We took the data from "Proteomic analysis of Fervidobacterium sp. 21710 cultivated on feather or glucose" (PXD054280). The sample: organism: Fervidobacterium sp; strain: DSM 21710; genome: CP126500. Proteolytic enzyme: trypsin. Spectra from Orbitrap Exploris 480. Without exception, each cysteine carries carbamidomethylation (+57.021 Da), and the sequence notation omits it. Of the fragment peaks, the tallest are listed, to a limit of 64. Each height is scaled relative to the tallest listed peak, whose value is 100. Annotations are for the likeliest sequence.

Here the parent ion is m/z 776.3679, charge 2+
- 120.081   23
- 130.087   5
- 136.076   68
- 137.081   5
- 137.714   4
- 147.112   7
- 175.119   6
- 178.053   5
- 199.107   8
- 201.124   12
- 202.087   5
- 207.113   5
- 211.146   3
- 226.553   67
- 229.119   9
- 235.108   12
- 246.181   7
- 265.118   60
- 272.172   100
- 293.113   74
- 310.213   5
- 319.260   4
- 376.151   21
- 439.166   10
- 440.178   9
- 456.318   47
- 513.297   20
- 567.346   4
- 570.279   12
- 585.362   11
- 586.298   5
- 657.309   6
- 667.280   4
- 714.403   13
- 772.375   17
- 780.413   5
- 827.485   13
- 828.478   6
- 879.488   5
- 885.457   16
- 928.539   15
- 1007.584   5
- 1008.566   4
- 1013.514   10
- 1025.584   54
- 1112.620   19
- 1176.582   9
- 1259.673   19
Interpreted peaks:
* 136.08 = imm Y
* 137.08 = imm Y iso1
* 175.12 = y1
* 201.12 = a2
* 229.12 = b2
* 272.17 = y2
* 376.15 = b3
* 439.17 = M(+15.99)YQ internal
* 586.30 = y5
* 667.28 = b5
* 772.38 = y6
* 885.46 = y7
* 1013.51 = y8
* 1176.58 = y9
Potential peptides:
1. DIM(+15.99)YQIWQADPR (prob. 99%)
Chemical formula: C69H102N18O21S
Calculated mass: 1550.7188 Da
Cleavages seen: 8 of 11
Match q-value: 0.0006
Likely co-fragmented peptide: YEFSPTLEEPIVK, 2+, precursor 776.40. Ions: y1 147.11, y2 246.18, b2 293.11, y4 456.32, y5 585.36, y6 714.40, y7 827.49, y8 928.54, y9 1025.58, y10 1112.62